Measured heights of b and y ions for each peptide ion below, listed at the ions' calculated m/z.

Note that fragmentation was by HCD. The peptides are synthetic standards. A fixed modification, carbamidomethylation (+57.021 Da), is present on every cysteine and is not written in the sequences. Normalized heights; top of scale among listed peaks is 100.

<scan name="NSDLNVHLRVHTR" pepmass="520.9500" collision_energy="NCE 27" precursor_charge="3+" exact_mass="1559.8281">
<mass>680.384 723.900 622.870 566.328 202.082 509.307 459.773 391.243 317.109 175.119 334.701</mass>
<h>100 52 45 42 20 11 11 6 6 5 2</h>
<ion>"y_11 2+" "y_12 2+" "y_10 2+" "y_9 2+" "b_2" "y_8 2+" "y_7 2+" "y_6 2+" "b_3" "y_1" "y_5 2+"</ion>
</scan>

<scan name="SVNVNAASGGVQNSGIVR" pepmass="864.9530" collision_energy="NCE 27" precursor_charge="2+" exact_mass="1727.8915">
<mass>1073.570 1144.607 1329.687 986.538 301.151 1215.644 773.426 929.516 400.219 585.299 645.368 656.336 274.187 872.495 175.119 1428.755 187.108 531.325 444.293 514.262 743.368 771.903 665.347 714.881 956.480 800.390 857.411 1542.798 387.271 537.289 608.326 572.807 1084.538 1554.787 1455.719 1285.613</mass>
<h>100 84 75 67 54 44 30 26 26 24 17 15 11 10 10 9 9 9 8 8 7 6 4 4 3 3 2 2 2 2 1 1 1 1 1 1</h>
<ion>"y_11" "y_12" "y_14" "y_10" "b_3" "y_13" "y_7" "y_9" "b_4" "b_6" "y_6" "b_7" "y_2" "y_8" "y_1" "y_15" "b_2" "y_5" "y_4" "b_5" "b_8" "y_16 2+" "y_14 2+" "y_15 2+" "b_11" "b_9" "b_10" "y_16" "y_3" "y_11 2+" "y_13 2+" "y_12 2+" "b_12" "b_17" "b_16" "b_14"</ion>
</scan>

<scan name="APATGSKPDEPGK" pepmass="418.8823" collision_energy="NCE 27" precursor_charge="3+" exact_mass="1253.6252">
<mass>543.775 508.256 147.113 169.097 429.222 592.301 301.187</mass>
<h>100 76 51 39 33 30 22</h>
<ion>"y_11 2+" "y_10 2+" "y_1" "b_2" "y_8 2+" "y_12 2+" "y_3"</ion>
</scan>

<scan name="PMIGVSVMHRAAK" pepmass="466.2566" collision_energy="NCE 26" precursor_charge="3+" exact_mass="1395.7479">
<mass>584.835 650.355 528.293 229.101 450.248 582.347 713.388 147.113 899.488 499.782 357.197 342.185 625.828 498.274 399.206 406.732 684.375 590.310 291.677 1055.578 218.150 145.097</mass>
<h>100 46 39 26 9 9 8 7 4 4 4 4 3 3 2 2 2 2 2 2 1 1</h>
<ion>"y_11 2+" "y_12 2+" "y_10 2+" "b_2" "y_8 2+" "y_5" "y_6" "y_1" "y_8" "y_9 2+" "y_6 2+" "b_3" "b_12 2+" "b_5" "b_4" "y_7 2+" "b_7" "b_11 2+" "y_5 2+" "y_10" "y_2" "y_3 2+"</ion>
</scan>